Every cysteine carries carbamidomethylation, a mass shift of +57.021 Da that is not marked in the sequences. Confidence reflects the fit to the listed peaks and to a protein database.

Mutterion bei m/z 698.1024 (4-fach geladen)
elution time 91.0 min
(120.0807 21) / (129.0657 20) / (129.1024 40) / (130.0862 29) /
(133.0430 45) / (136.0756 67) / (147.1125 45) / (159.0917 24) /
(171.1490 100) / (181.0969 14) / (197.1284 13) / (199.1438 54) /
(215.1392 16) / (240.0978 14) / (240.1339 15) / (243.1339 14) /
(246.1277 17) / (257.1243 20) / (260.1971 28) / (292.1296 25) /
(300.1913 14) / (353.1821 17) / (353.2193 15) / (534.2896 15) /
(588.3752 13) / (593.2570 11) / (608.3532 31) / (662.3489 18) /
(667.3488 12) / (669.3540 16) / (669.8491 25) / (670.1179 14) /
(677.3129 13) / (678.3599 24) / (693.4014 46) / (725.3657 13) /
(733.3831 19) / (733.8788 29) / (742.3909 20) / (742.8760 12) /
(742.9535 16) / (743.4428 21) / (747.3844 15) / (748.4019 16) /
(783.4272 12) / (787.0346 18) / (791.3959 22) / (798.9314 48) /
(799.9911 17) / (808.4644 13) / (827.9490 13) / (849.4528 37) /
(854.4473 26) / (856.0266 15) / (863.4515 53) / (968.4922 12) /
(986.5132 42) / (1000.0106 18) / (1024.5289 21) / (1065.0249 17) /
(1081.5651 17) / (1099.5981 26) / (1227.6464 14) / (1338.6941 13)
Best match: VVTAYQECIELQQQIHTCTNILK 99%
PTMs: only the fixed ones
Chemical formula: C120H197N33O39S2
Bonds covered: 17 of 22
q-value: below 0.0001
Observed mass: 2788.380 Da
Stretches of unproven order: A4-Y5, C8-I9, T19-I21
Marked peaks:
mz,ion
147.1125,y1 +K
260.1971,y2 +L
588.3752,y5 +TNI
748.4019,y6 +C
849.4528,y7 +T
986.5132,y8 +H
1099.5981,y9 +I
1227.6464,y10 +Q
678.3599,y11(2+) +Q
742.3909,y12(2+) +Q
798.9314,y13(2+) +L
863.4515,y14(2+) +E
1000.0106,y16(2+) +CI
199.1438,b2 +VV
300.1913,b3 +T
534.2896,b5 +AY
662.3489,b6 +Q
791.3959,b7 +E
129.1024,y1-H2O
130.0862,y1-NH3
968.4922,y8-H2O
1081.5651,y9-H2O
1338.6941,y11-NH3
669.3540,y11-H2O(2+)
669.8491,y11-NH3(2+)
733.3831,y12-H2O(2+)
733.8788,y12-NH3(2+)
854.4473,y14-H2O(2+)
353.2193,b4-H2O
171.1490,a2
215.1392,IE-CO internal
243.1339,IE internal
257.1243,QQ internal
292.1296,YQ internal
133.0430,immonium C(cam)
136.0756,immonium Y

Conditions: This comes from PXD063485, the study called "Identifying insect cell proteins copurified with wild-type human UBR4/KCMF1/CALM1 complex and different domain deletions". Sample source (organism): Trichoplusia ni. Sample details: strain: High Five cells; material: purified recombinant human UBR4/KCMF1/CALM1 complex with copurified insect proteins; extract: HisTrap affinity and size-exclusion purification. Peptides were generated by digestion with trypsin. Fragmentation: HCD; instrument: Orbitrap Exploris 480.